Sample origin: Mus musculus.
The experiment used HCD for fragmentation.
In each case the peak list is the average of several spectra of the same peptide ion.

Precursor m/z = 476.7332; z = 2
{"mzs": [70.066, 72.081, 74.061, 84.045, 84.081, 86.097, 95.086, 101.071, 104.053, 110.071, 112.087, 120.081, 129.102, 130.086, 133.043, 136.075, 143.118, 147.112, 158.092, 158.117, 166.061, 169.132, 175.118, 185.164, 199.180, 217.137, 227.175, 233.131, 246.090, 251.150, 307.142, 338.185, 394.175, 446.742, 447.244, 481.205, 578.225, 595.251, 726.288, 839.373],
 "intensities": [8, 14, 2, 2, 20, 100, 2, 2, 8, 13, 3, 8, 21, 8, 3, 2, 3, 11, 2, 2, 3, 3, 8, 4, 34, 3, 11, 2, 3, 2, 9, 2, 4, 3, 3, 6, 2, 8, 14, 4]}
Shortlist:
1. LLMNSSC[Carbamidomethyl]K (99%)
Modified residues: carbamidomethylation on C7 | Species: Mus musculus
Peak identities:
imm(K-NH3): 84.08
imm(L/I): 86.10
imm(M): 104.05
y1-H2O: 129.10
y1-NH3: 130.09
imm(C(cam)): 133.04
y1: 147.11
a2: 199.18
b2: 227.18
int(MN): 246.09
y2: 307.14
y3: 394.18
y4: 481.21
y5-NH3: 578.23
y5: 595.25
y6: 726.29
y7: 839.37